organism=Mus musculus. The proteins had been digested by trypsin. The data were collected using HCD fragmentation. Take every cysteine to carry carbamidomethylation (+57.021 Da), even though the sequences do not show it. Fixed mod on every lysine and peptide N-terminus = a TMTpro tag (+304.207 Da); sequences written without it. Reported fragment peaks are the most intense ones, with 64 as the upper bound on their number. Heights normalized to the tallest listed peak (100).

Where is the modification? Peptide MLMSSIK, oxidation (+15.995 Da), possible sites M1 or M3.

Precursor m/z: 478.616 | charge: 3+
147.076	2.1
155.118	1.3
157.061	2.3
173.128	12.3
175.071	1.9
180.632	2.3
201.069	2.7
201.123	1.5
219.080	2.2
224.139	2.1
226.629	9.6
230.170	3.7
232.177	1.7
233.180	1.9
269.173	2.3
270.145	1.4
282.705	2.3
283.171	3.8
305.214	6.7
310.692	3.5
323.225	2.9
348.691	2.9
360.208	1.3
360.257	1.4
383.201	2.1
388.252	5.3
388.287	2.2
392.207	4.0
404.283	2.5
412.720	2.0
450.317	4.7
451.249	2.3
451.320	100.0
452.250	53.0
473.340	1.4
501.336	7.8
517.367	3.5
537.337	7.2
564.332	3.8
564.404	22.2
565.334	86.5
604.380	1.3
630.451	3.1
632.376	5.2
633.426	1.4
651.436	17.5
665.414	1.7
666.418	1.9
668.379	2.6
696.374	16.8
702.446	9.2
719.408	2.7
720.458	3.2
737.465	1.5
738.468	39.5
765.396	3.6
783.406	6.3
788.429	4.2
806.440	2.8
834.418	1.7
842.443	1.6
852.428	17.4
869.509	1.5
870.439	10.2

Site: M1. Peptide: M[+15.9949]LMSSIK. The ion evidence from b1 at 452.250, b2 at 565.334 and y5 at 869.509 matches a modified M1 and not a modification on M3.

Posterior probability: 0.99
Assignments:
y1	451.320
y2	564.404
y2^2	282.705
y3	651.436
y4	738.468
y5	869.509
b1	452.250
b2	565.334
b3	696.374
b4	783.406
b5	870.439
y3-H2O	633.426
y4-H2O	720.458
b2-CH4SO	501.336
b3-CH4SO	632.376
b4-CH4SO	719.408
b4-H2O	765.396
b5-CH4SO	806.440
b5-H2O	852.428
a2	537.337
a3	668.379
a5	842.443
int(SS-CO)	147.076
int(SS-H2O)	157.061
int(SI-CO)	173.128
int(SS)	175.071
int(MS-H2O)	201.069
int(SI)	201.123
int(MS)	219.080
tag ion	305.214